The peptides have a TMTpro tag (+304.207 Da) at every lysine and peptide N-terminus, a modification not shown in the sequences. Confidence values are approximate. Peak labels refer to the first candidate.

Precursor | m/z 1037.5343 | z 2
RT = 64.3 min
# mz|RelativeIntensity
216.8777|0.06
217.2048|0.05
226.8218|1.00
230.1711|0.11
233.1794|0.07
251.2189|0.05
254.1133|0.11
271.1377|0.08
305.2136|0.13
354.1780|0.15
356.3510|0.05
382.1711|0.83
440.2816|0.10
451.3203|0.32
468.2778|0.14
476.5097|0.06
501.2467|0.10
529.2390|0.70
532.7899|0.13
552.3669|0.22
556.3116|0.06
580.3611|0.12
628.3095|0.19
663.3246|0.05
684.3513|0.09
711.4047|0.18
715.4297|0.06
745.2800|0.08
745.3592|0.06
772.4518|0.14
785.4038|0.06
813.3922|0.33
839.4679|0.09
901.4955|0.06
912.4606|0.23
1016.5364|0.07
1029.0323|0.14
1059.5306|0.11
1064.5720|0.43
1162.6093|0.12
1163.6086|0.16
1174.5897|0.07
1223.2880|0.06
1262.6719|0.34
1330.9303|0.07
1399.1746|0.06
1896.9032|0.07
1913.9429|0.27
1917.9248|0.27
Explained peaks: 451.3203 [y1] | 552.3669 [y2] | 715.4297 [y3] | 772.4518 [y4] | 901.4955 [y5] | 1162.6093 [y7] | 468.2778 [b1] | 684.3513 [b3] | 813.3922 [b4] | 912.4606 [b5] | 1059.5306 [b6] | 440.2816 [a1] | 785.4038 [a4] | 305.2136 [tag ion] | 1163.6086 [y7 M+1]
Ranked matches:
- YSEEVFNEGYTK [high]
Elemental formula: C82[13C]14H142N16[15N]4O30; Theoretical neutral mass: 2073.0552 Da; Error: -0.5 ppm; Matched intensity: 27%; Bonds covered: 10 of 11; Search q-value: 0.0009; Protein match: Phytoene dehydrogenase (Bd1724, Q6MMB2); Location: 130-141; Observed mass: 2073.054 Da

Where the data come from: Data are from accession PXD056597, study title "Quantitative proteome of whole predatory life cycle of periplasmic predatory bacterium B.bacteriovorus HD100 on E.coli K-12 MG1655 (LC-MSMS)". The sample originates from Bdellovibrio bacteriovorus HD100. The peptides result from digestion with trypsin. Acquired on Orbitrap Fusion Lumos.